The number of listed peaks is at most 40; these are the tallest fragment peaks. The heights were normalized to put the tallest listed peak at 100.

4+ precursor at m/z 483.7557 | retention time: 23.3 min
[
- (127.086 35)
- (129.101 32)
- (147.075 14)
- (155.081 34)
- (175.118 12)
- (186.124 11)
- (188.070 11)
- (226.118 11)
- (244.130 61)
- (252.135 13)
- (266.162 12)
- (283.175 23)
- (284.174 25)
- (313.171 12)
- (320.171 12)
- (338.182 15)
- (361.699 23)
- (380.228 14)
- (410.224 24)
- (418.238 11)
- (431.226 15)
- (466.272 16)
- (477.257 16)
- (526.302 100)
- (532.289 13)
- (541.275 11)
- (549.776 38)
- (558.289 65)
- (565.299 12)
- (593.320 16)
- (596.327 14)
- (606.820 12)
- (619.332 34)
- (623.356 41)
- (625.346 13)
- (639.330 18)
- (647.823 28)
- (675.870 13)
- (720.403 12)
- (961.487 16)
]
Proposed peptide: GPPPQGGNKPQGPPPPGKPQ
Match confidence: fairly confident
Alternative assignments: nothing close
Molecular formula: C86H134N26O25 | Monoisotopic mass: 1931.0013 Da | Bond coverage: 8 of 19 | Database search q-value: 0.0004 | Precursor neutral mass: 1930.994 Da
Fragment matches:
[
- (127.086 35) = a2
- (129.101 32) = n/a
- (147.075 14) = y1
- (155.081 34) = b2
- (175.118 12) = n/a
- (186.124 11) = int(GK)
- (188.070 11) = n/a
- (226.118 11) = y2-H2O
- (244.130 61) = y2
- (252.135 13) = b3
- (266.162 12) = n/a
- (283.175 23) = int(PGK)
- (284.174 25) = n/a
- (313.171 12) = n/a
- (320.171 12) = n/a
- (338.182 15) = n/a
- (361.699 23) = n/a
- (380.228 14) = int(PPGK)
- (410.224 24) = n/a
- (418.238 11) = n/a
- (431.226 15) = n/a
- (466.272 16) = n/a
- (477.257 16) = n/a
- (526.302 100) = y5
- (532.289 13) = n/a
- (541.275 11) = n/a
- (549.776 38) = b12-NH3 2+
- (558.289 65) = b12 2+
- (565.299 12) = n/a
- (593.320 16) = y18 3+
- (596.327 14) = n/a
- (606.820 12) = b13 2+
- (619.332 34) = n/a
- (623.356 41) = y6
- (625.346 13) = n/a
- (639.330 18) = n/a
- (647.823 28) = n/a
- (675.870 13) = n/a
- (720.403 12) = y7
- (961.487 16) = n/a
]

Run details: Material from Homo sapiens was analysed. Sample conditions: material: tear fluid; extract: endogenous peptides (10 kDa filtrate). Digestion: none; peptides measured without protease treatment. For these measurements the instrument was Orbitrap Eclipse and fragmentation was done by HCD.